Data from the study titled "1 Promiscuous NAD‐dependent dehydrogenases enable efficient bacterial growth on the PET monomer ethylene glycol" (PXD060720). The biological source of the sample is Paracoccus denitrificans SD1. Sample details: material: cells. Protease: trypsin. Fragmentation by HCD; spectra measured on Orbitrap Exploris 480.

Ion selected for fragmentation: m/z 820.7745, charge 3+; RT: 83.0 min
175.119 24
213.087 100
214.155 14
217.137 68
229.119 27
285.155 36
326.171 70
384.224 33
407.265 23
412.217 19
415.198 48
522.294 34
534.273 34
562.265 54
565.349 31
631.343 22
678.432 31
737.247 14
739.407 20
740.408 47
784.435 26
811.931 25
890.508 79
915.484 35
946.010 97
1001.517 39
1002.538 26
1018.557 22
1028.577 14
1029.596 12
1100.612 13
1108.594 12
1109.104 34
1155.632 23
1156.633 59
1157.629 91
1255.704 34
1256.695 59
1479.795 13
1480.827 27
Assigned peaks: 175.119 y1 | 217.137 a2 | 326.171 internal IPD | 407.265 internal LPPV | 412.217 internal PNLS | 565.349 y5 | 678.432 y6 | 740.408 y14(2+) | 890.508 y8 | 946.010 y18(2+) | 1002.538 y19(2+) | 1018.557 y9 | 1108.594 y21(2+) | 1155.632 y10 | 1156.633 y22-17(2+) | 1479.795 y14
Interpretation: MIPDLPNLSPGAVHQPDLPPVPR
Assignment confidence: 0.90
Mods: none | Chemical formula: C111H178N30O31S | Intensity explained: 43% | Backbone bonds with an ion: 10 of 22 | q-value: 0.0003 | Taxon: Paracoccus denitrificans | Neutral mass: 2459.302 Da | Residues whose order the peaks leave open: M1-I2, P3-D4, P6-S9, P10-V13, P16-D17, P19-P22